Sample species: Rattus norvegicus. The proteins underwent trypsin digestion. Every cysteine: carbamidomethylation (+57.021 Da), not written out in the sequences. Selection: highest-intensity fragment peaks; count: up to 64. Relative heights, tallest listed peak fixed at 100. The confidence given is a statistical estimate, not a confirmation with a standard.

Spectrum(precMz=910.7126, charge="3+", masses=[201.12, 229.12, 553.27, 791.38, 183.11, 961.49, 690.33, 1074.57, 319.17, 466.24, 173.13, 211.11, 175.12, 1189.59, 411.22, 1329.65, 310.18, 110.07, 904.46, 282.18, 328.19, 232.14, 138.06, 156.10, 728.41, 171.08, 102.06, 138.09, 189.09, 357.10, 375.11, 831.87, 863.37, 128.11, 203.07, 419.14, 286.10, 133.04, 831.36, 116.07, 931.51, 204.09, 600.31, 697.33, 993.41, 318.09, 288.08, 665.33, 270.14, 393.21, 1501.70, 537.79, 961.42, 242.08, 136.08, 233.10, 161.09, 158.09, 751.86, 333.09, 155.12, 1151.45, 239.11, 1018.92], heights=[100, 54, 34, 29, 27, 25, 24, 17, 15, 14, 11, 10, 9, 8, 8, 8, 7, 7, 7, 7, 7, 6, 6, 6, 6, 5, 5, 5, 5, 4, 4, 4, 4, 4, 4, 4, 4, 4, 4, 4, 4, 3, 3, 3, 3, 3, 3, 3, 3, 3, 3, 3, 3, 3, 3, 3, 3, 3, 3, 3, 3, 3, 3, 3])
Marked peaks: 175.12 -> y1, 232.14 -> y2, 319.17 -> y3, 466.24 -> y4, 553.27 -> y5, 690.33 -> y6, 791.38 -> y7, 904.46 -> y8, 961.49 -> y9, 1074.57 -> y10, 537.79 -> y10++, 1189.59 -> y11, 697.33 -> y13++, 863.37 -> y16++, 1151.45 -> y22++, 229.12 -> b2, 328.19 -> b3, 158.09 -> y1-NH3, 1329.65 -> y13-CH4SO, 665.33 -> y13-CH4SO++, 1501.70 -> y15-CH4SO, 831.36 -> y16-CH4SO++, 211.11 -> b2-H2O, 310.18 -> b3-H2O, 411.22 -> b4-H2O, 102.06 -> a1, 201.12 -> a2, 161.09 -> int(TS-CO), 171.08 -> int(TS-H2O), 189.09 -> int(TS), 203.07 -> int(SD), 239.11 -> int(TH), 288.08 -> int(DDG), 318.09 -> int(SDD), 333.09 -> int(DCG), 375.11 -> int(SDDG), 419.14 -> int(TSDD), 110.07 -> immonium H, 133.04 -> immonium C(cam), 831.87 -> y16-CH4SO++ iso1
Proposed sequence: EVVTSDDGSDCGDGM(+15.99)DLGLTHSFSGR
Chance of being right: 99%
Molecular formula: C108H168N32O47S2; Calculated mass: 2729.1181 Da; Mass error: -0.8 ppm; Intensity explained: 79%; Bond coverage: 16 of 25; Measured neutral mass: 2729.116 Da